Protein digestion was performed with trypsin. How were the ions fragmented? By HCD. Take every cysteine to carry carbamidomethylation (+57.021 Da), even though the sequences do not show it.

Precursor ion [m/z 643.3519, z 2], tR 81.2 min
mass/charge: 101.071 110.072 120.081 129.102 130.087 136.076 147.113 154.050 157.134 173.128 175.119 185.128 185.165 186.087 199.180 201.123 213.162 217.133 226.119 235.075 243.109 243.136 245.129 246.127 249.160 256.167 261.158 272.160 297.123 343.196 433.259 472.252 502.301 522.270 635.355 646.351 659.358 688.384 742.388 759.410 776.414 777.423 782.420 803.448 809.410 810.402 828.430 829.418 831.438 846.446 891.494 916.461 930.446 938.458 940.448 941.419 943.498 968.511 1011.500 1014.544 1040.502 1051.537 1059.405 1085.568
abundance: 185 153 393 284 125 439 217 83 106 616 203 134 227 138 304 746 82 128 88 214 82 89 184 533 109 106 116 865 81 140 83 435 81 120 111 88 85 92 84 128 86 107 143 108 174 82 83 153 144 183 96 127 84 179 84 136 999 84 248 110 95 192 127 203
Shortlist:
1) SLAAPSAWNQLK: 0.99
Calculated monoisotopic mass: 1284.6826 Da | Bond coverage: 8 of 11 | Precursor neutral mass: 1284.689 Da | Residues whose order the peaks leave open: S1-L2, N9-L11
Annotation: 101.071 [immonium Q]; 129.102 [y1-H2O]; 130.087 [y1-NH3]; 147.113 [y1]; 157.134 [int. LA-CO]; 173.128 [a2]; 185.128 [int. LA]; 201.123 [b2]; 243.109 [int. NQ]; 256.167 [int. LAA]; 272.160 [b3]; 343.196 [b4]; 472.252 [y8^2]; 502.301 [y4]; 688.384 [y5]; 742.388 [y6-NH3]; 759.410 [y6]; 828.430 [y7-H2O]; 829.418 [y7-NH3]; 846.446 [y7]; 943.498 [y8]; 1014.544 [y9]; 1085.568 [y10]